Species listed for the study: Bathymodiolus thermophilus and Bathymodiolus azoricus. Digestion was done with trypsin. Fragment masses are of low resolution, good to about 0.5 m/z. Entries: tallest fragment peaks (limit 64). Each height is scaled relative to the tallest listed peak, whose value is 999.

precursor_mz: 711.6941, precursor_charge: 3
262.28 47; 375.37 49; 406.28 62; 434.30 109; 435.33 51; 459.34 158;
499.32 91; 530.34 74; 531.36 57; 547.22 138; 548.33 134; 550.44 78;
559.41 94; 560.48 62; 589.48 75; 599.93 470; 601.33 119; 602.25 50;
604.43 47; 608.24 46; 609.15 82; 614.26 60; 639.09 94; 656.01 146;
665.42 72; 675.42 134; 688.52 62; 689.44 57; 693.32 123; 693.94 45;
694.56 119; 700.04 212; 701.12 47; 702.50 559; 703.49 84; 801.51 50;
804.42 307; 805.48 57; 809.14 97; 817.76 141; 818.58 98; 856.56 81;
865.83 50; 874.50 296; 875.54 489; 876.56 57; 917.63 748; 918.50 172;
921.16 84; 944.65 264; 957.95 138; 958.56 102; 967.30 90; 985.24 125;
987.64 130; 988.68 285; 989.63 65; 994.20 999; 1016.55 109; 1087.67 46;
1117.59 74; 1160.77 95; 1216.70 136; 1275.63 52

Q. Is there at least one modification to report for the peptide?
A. No, none to report.

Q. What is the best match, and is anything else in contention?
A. TVNAIDSSNNTVIEDSNLVK (confidence 99%)

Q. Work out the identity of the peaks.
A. [(675.42, "y6"), (804.42, "y7"), (917.63, "y8"), (459.34, "y8^2"), (817.76, "y15^2"), (967.30, "y18^2"), (499.32, "b5"), (614.26, "b6"), (1216.70, "b12"), (609.15, "b12^2"), (665.42, "b13^2"), (944.65, "b18^2"), (994.20, "b19^2"), (809.14, "y15-H2O^2"), (599.93, "b12-H2O^2"), (985.24, "b19-H2O^2"), (559.41, "y10^2 or b11^2"), (874.50, "y16^2 or a9"), (1016.55, "y9 or b10"), (805.48, "y7+i"), (918.50, "y8+i")]

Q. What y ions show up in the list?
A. y6, y7, y8, y15 and y18.

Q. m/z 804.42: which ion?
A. The ion observed at m/z 804.42 is y7. It represents the last 7 residues (EDSNLVK), charge 1+.

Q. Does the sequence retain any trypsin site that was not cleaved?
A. There are none.

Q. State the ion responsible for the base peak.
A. m/z: 994.20 | Ion: b19^2 | Description: the first 19 residues (TVNAIDSSNNTVIEDSNLV), charge 2+